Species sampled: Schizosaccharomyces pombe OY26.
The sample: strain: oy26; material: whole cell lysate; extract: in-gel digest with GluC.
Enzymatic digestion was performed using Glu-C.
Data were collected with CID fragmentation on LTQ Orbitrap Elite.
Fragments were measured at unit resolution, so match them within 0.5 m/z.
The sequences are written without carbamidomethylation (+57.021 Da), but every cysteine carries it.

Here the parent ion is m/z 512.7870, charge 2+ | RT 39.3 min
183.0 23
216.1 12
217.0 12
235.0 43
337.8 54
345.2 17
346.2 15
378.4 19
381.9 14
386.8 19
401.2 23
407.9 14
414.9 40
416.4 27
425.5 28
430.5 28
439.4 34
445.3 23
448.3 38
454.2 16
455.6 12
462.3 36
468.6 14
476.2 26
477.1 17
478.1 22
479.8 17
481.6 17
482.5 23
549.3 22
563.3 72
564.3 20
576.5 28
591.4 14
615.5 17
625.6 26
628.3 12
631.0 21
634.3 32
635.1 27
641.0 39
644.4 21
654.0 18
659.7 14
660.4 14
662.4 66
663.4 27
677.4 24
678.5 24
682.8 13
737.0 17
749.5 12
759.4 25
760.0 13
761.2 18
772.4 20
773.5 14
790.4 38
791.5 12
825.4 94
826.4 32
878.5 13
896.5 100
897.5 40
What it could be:
1) KAYVSKLSE	99%
Modifications: none | Elemental formula: C46H77N11O15 | Theoretical neutral mass: 1023.5601 Da | Precursor mass error: -0.6 ppm | Explained intensity: 46% | Bonds covered: 8 of 8 | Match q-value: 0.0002 | Protein: Squalene synthase (erg9, P36596) | Precursor neutral mass: 1023.559 Da | Residues whose order the peaks leave open: none
Fragment ions: y2 (235.0); y4 (476.2); y5 (563.3); y6 (662.4); y7 (825.4); y8 (896.5); b4 (462.3); b5 (549.3); b6 (677.4); b7 (790.4); b8 2+ (439.4); y8-H2O (878.5); b3-H2O (345.2); b4-NH3 (445.3); b6-NH3 (660.4); b7-H2O (772.4); y5 iso1 (564.3); y6 iso1 (663.4); b7 iso1 (791.5); y7 iso1 (826.4); y8 iso1 (897.5)